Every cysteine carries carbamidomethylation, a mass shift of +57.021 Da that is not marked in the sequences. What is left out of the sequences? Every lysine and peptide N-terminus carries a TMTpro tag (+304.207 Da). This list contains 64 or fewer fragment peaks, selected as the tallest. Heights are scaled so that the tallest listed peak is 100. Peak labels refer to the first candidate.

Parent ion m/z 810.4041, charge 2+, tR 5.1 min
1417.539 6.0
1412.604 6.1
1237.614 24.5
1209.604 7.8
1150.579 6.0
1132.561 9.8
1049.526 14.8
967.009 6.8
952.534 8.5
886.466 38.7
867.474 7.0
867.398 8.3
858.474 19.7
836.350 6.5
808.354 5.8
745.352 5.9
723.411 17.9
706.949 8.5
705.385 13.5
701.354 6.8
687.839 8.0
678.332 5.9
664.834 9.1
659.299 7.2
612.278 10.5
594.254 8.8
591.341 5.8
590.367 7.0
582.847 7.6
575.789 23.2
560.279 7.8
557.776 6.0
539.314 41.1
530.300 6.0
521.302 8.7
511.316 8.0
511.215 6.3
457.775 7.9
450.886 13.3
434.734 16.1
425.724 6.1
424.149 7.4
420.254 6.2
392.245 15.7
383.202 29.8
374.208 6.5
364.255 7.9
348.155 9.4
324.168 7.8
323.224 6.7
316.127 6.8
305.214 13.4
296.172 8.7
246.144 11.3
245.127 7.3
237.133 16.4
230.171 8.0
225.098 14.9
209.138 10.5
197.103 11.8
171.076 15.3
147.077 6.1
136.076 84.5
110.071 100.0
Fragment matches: 147.08 y1, 246.14 y2, 383.20 y3, 392.25 b1, 539.31 b2, 723.41 b4, 886.47 b5, 1049.53 b6, 1150.58 b7, 1237.61 b8, 687.84 b9^2, 521.30 b2-H2O, 705.39 b4-H2O, 1132.56 b7-H2O, 364.26 a1, 511.32 a2, 858.47 a5, 197.10 internal SH-CO, 225.10 internal SH, 245.13 internal FP, 324.17 internal SHV, 348.16 internal PSY, 110.07 immonium H, 136.08 immonium Y, 305.21 intact tag
Top hit: SFPSYYTSHVQ (near certain, 99%)
Molecular formula: C69[13C]7H107N15[15N]2O22 | Precursor mass error: -1.0 ppm | Backbone bonds with an ion: 9 of 10 | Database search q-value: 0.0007 | Taxon: Homo sapiens | Neutral mass: 1618.794 Da | Cleavage: one end was not made by the enzyme | Residues whose order the peaks leave open: P3-S4

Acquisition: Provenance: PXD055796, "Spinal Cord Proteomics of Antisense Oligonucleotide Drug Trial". The sample derives from Homo sapiens. Experimental condition: run type: fraction series; material: spinal cord tissue; extract: high-pH reversed-phase peptide fraction; fraction: 86. Protease for the digest: trypsin. Recorded with HCD fragmentation (instrument: Orbitrap Astral).